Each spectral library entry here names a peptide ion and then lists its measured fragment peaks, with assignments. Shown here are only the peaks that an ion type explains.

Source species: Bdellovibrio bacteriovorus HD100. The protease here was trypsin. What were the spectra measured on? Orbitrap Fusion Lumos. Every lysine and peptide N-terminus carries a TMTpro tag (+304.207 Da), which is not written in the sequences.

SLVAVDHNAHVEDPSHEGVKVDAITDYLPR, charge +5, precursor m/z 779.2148
<pre>
  [846.44, 100%] (b13++)
  [548.32, 73%] (y4+)
  [876.50, 68%] (y13++ 13C)
  [876.01, 51%] (y13++)
  [940.52, 48%] (y14++)
  [570.82, 47%] (b8++)
  [889.53, 43%] (b6+)
  [110.07, 42%] (immonium H)
  [673.37, 41%] (y15+++ 13C)
  [674.87, 36%] (b10++)
  [948.52, 35%] (y8+)
  [798.46, 34%] (y11++ 13C)
  [675.44, 33%] (b4+)
  [797.96, 31%] (y11++)
  [673.04, 29%] (y15+++)
  [604.40, 29%] (b3+)
  [938.48, 24%] (b15++)
  [513.80, 22%] (b7++)
  [627.34, 22%] (y14+++)
  [929.47, 22%] (b15-H2O++)
  [1063.54, 22%] (y9+)
  [1162.61, 20%] (y10+)
  [505.33, 18%] (b2+)
  [450.25, 16%] (b10+++)
  [837.43, 16%] (b13-H2O++)
  [564.63, 14%] (b13+++)
  [481.20, 12%] (internal-HVED)
  [272.17, 9%] (y2+)
  [305.22, 8%] (cleaved tag)
  [267.11, 8%] (internal-HE)
  [451.19, 7%] (internal-PSHE)
  [423.20, 7%] (internal-AVDH)
</pre>
Probability: 99%

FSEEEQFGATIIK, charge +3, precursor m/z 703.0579
<pre>
  [564.40, 100%] (y2+)
  [451.32, 57%] (y1+)
  [797.40, 52%] (b4+)
  [1054.50, 52%] (b6+)
  [926.44, 41%] (b5+)
  [668.36, 37%] (b3+)
  [120.08, 21%] (immonium F)
  [677.49, 18%] (y3+)
  [778.54, 16%] (y4+)
  [452.28, 14%] (b1+)
  [539.31, 11%] (b2+)
  [1036.49, 10%] (b6-H2O+)
  [906.59, 9%] (y6+)
  [240.10, 7%] (internal-EQ-H2O)
  [1412.67, 7%] (b10-H2O+)
  [1026.51, 7%] (a6+)
  [1201.57, 7%] (b7+)
  [259.09, 7%] (internal-EE)
  [258.11, 6%] (internal-EQ)
  [212.10, 5%] (internal-GAT-H2O)
  [898.44, 5%] (a5+)
  [1258.59, 5%] (b8+)
  [241.08, 4%] (internal-EE-H2O)
  [205.10, 4%] (internal-FG)
  [305.21, 4%] (cleaved tag)
  [769.40, 4%] (a4+)
  [908.43, 4%] (b5-H2O+)
  [888.58, 3%] (y6-H2O+)
  [779.39, 3%] (b4-H2O+)
  [276.13, 3%] (internal-QF)
  [640.36, 3%] (a3+)
  [333.15, 3%] (internal-QFG)
  [650.35, 3%] (b3-H2O+)
  [230.11, 3%] (internal-GAT)
  [1053.66, 3%] (y7+)
  [1173.57, 3%] (a7+)
  [849.57, 2%] (y5+)
  [1329.63, 2%] (b9+)
  [521.30, 1%] (b2-H2O+)
  [831.56, 1%] (y5-H2O+)
  [1184.54, 1%] (b7-NH3+)
</pre>
Probability: 99%

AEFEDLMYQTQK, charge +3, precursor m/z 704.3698
<pre>
  [896.43, 100%] (b5+)
  [451.32, 65%] (y1+)
  [1009.52, 53%] (b6+)
  [680.42, 33%] (y3+)
  [136.08, 27%] (immonium Y)
  [1140.56, 23%] (b7+)
  [579.38, 22%] (y2+)
  [505.30, 22%] (b2+)
  [652.36, 17%] (b3+)
  [305.21, 16%] (cleaved tag)
  [791.46, 15%] (y4-NH3+)
  [562.35, 13%] (y2-NH3+)
  [808.48, 12%] (y4+)
  [781.40, 10%] (b4+)
</pre>
Probability: 99%

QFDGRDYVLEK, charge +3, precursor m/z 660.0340
<pre>
  [642.37, 100%] (y8++)
  [695.37, 64%] (b3+)
  [693.45, 34%] (y3+)
  [451.32, 34%] (y1+)
  [580.36, 29%] (y2+)
  [512.26, 25%] (b6++)
  [1006.49, 25%] (b6-NH3+)
  [433.27, 22%] (b1+)
  [305.21, 19%] (cleaved tag)
  [764.39, 19%] (b10++)
  [1169.55, 13%] (b7-NH3+)
  [699.87, 11%] (b9++)
  [643.33, 10%] (b8++)
  [792.51, 9%] (y4+)
  [454.75, 7%] (b5++)
  [1285.65, 6%] (b8+)
  [1398.74, 6%] (b9+)
  [1070.61, 6%] (y6+)
  [1023.51, 5%] (b6+)
  [891.47, 5%] (b5-NH3+)
  [503.75, 5%] (b6-NH3++)
  [405.28, 5%] (a1+)
  [593.79, 5%] (b7++)
  [1268.62, 5%] (b8-NH3+)
  [329.16, 4%] (internal-DGR)
  [752.39, 4%] (b4+)
  [1528.78, 4%] (y10-NH3+)
  [1527.78, 3%] (b10+)
  [562.35, 3%] (y2-H2O+)
  [1257.66, 3%] (a8+)
  [378.16, 2%] (internal-DYV)
  [281.68, 2%] (y2-H2O++)
</pre>
Probability: 99%